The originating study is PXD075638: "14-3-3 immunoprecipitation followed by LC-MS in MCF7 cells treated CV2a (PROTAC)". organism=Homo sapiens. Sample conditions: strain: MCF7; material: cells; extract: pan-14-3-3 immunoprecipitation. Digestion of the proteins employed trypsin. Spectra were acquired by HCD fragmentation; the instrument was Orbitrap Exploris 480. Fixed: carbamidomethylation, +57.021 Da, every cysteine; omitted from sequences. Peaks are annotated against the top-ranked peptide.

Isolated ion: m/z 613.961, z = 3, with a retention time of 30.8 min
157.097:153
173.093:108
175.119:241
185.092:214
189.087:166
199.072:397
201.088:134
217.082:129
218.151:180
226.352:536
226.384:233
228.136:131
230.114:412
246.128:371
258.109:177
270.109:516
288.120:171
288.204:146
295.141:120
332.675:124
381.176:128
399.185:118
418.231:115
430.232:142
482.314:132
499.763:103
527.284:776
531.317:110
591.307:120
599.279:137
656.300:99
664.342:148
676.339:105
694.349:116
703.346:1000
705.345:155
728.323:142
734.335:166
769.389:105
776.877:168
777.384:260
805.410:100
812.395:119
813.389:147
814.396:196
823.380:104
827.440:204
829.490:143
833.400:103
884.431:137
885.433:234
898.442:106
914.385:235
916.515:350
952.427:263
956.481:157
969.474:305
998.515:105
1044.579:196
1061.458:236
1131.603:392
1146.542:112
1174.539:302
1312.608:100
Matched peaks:
ion	m/z
y(1)	175.119
a(2)	189.087
b(2)-H2O	199.072
b(2)	217.082
b(3)-H2O	270.109
b(3)	288.120
y(2)	288.204
y(4)	482.314
y(14)(2+)	703.346
y(15)(2+)	776.877
y(15)(2+) M+1	777.384
y(16)(2+)	812.395
y(8)	827.440
y(9)	956.481
Best hit: DTAFPGASHESSGNPPLR (0.99)
Monoisotopic mass: 1838.8547 Da | Intensity explained: 29% | From protein: Rho-related BTB domain-containing protein 3 (RHOBTB3, O94955) | Protein's organism: Homo sapiens
Further peaks fit a co-eluting peptide: ERPTDEEGFLHPPGEK/3 at m/z 613.30, with y(4) 430.232, y(5) 527.284, b(5) 599.279, y(6) 664.342, b(6) 728.323, b(8) 914.385, b(9) 1061.458, b(10) 1174.539